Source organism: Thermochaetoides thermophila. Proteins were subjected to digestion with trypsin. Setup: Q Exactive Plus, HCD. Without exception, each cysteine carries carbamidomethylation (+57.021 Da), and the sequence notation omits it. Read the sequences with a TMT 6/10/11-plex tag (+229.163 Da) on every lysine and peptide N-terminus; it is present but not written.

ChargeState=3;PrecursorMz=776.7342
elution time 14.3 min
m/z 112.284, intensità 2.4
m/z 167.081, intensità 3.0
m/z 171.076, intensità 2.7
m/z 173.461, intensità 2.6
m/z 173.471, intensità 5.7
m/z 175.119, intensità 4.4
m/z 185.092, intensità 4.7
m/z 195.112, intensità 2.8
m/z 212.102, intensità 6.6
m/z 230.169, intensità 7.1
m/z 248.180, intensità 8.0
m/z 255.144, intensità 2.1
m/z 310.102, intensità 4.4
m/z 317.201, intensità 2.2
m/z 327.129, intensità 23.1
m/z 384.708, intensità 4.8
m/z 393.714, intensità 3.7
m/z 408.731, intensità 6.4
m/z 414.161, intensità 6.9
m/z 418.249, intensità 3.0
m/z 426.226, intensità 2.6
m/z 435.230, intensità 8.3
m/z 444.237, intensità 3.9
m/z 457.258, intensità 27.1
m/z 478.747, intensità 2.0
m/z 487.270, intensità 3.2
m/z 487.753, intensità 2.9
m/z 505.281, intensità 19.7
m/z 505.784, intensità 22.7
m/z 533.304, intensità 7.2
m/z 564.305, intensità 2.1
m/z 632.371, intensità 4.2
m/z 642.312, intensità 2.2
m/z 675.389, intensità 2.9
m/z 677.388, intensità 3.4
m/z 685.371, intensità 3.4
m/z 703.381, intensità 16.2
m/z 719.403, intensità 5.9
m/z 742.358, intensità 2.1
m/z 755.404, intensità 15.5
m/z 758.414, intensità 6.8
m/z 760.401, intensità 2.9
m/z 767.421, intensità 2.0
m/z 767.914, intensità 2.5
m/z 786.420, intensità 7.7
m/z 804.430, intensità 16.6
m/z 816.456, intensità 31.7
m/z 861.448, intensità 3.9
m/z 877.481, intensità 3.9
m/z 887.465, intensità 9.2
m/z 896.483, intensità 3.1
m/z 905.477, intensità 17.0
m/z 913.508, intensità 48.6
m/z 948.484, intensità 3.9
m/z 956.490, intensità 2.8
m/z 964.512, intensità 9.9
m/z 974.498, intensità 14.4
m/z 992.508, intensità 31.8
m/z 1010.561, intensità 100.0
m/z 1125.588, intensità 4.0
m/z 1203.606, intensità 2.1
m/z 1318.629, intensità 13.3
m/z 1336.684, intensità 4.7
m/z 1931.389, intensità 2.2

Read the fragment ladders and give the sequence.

The precursor ion (m/z 776.7342, charge 3+) has a neutral mass of 2327.181 Da.

y series read C-terminus first; origin at water plus a proton (19.018):
y1 175.119: +156.101 = R
y? 533.304: +358.185 = a gap (residues unknown)
y? 632.371: +99.067 = V
y? 719.403: +87.032 = S
y? 816.456: +97.053 = P
y? 913.508: +97.052 = P
y? 1010.561: +97.053 = P
y? 1125.588: +115.027 = D
y? 1336.684: +211.096 = possibly N + P
Step from the final y ion to the whole peptide (MH+): 991.50 = a gap (residues unknown)

b series, reading in from the N-terminus, initial value a proton (1.007):
b1 317.201: +316.194 = S with the terminal +229.16
b2 418.249: +101.048 = T
b3 505.281: +87.032 = S
b5 703.381: +198.100 = possibly P + T
b6 804.430: +101.049 = T
b7 905.477: +101.047 = T
b8 992.508: +87.031 = S
b10 1203.606: +211.098 = possibly N + P
b11 1318.629: +115.023 = D

Partial sequence: STS<gap 198.100>TTS<gap 211.098>DPPPSV<gap 358.185>R.

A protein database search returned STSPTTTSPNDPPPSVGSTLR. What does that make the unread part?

Gap 198.100 -> PT (198.100)
Gap 211.098 -> PN (211.096)
Gap 358.185 -> GSTL (358.185)
The whole peptide comes to 2327.181 Da, against 2327.181 measured.

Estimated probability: 99%
What each peak is: 167.081 internal SP-H2O; 175.119 y1; 185.092 internal SP; 195.112 internal PP; 212.102 internal PN; 230.169 whole tag; 317.201 b1; 327.129 internal PND; 408.731 y8^2; 414.161 internal SPND; 418.249 b2; 457.258 y9^2; 487.270 b3-H2O; 505.281 b3; 505.784 y10^2; 533.304 y5; 632.371 y6; 675.389 a5; 685.371 b5-H2O; 703.381 b5; 719.403 y7; 786.420 b6-H2O; 804.430 b6; 816.456 y8; 877.481 a7; 887.465 b7-H2O; 896.483 y9-NH3; 905.477 b7; 913.508 y9; 964.512 a8; 974.498 b8-H2O; 992.508 b8; 1010.561 y10; 1125.588 y11; 1203.606 b10; 1318.629 b11; 1336.684 y13